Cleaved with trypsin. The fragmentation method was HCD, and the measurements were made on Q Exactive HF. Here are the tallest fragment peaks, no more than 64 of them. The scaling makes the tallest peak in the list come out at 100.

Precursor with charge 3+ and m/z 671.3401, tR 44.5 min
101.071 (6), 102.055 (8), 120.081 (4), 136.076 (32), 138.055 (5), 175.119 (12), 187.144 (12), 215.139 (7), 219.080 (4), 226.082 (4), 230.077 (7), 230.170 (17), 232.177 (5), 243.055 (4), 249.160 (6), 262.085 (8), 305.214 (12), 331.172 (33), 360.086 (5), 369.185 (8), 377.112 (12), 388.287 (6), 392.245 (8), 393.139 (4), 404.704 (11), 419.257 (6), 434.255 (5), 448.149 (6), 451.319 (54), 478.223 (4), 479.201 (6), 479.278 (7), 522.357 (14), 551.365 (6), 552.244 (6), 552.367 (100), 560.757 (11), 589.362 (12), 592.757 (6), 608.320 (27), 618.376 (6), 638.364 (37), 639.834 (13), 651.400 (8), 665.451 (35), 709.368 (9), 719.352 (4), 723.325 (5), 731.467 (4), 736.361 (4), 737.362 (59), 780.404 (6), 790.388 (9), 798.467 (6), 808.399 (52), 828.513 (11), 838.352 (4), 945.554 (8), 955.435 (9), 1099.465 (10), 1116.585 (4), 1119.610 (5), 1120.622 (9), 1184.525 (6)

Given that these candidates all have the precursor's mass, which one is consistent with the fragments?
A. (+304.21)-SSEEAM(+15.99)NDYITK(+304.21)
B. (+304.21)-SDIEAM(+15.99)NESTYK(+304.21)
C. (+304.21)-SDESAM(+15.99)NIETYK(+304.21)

Answer: A

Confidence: 99%
Peak labels: 102.055 is Imm-E, 136.076 is Imm-Y, 187.144 is IT-CO internal, 215.139 is IT internal, 219.080 is AM(+15.99) internal, 230.077 is ND internal, 262.085 is M(+15.99)N internal, 305.214 is cleaved tag, 377.112 is M(+15.99)ND internal, 392.245 is b1, 393.139 is NDY internal, 448.149 is AM(+15.99)ND internal, 451.319 is y1, 479.278 is b2, 552.367 is y2, 608.320 is b3, 665.451 is y3, 709.368 is a4, 719.352 is b4-H2O, 737.362 is b4, 780.404 is a5, 790.388 is b5-H2O, 808.399 is b5, 828.513 is y4, 955.435 is b6